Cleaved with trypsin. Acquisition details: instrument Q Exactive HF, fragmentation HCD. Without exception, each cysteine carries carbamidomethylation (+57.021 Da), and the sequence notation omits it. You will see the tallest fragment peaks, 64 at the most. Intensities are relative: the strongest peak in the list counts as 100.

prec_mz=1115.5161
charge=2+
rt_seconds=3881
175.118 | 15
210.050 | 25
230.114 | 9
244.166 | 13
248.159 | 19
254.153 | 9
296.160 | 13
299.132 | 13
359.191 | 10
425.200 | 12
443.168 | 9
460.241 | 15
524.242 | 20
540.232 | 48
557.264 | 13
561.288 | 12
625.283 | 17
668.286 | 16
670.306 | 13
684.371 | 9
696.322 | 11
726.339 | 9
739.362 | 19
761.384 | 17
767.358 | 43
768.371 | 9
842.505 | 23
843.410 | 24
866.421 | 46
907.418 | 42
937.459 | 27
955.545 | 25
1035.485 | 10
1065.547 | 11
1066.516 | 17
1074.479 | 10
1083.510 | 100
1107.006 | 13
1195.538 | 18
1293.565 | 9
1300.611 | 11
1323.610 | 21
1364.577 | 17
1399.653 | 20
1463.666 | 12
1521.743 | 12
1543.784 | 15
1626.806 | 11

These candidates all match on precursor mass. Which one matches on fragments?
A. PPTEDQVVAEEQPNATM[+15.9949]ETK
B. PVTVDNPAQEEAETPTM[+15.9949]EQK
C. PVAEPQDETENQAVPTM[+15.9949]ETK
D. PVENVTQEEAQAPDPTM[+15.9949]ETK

Candidate A.

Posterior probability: 99%
Annotated peaks: y2 = 248.159, y4 = 524.242, y5 = 625.283, y6 = 696.322, y8 = 907.418, y9 = 1035.485, y11 = 1293.565, y12 = 1364.577, y13 = 1463.666, b3 = 296.160, b4 = 425.200, b5 = 540.232, b6 = 668.286, b7 = 767.358, b8 = 866.421, b9 = 937.459, b10 = 1066.516, b11 = 1195.538, b12 = 1323.610, y3-H2O = 359.191, y4-CH4SO = 460.241, y5-CH4SO = 561.288, a7 = 739.362, parent-CH4SO++ = 1083.510, parent-NH3++ = 1107.006, int(PTEDQV) = 670.306